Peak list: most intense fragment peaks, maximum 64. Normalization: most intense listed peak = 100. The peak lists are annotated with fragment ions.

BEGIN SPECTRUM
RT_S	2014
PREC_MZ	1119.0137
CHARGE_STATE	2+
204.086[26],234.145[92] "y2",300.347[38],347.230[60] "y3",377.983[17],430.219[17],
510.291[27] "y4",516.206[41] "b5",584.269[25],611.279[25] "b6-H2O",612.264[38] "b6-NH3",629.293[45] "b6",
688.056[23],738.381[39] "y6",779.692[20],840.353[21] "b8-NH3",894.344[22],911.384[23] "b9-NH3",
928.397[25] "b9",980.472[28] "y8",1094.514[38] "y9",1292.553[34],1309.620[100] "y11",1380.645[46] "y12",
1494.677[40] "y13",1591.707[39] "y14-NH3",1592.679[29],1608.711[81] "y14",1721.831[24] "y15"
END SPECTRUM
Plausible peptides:
1) ADTNNINNASQNNQNNYISK [firm, 99%]
Elemental formula: C89H141N31O37
Monoisotopic mass: 2236.0105 Da
Backbone bonds with an ion: 11 of 19
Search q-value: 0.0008
Protein match: Uncharacterized protein (PF3D7_1036900, A0A143ZYL5)
Location: 1509-1528
Protein's organism: Plasmodium falciparum

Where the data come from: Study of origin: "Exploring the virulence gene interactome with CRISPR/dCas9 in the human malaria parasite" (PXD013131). The sample originates from Plasmodium falciparum 3D7. Sample conditions: strain: 3D7. Proteolytic enzyme: trypsin. Fragmentation was carried out by HCD, with Q Exactive HF-X as the instrument.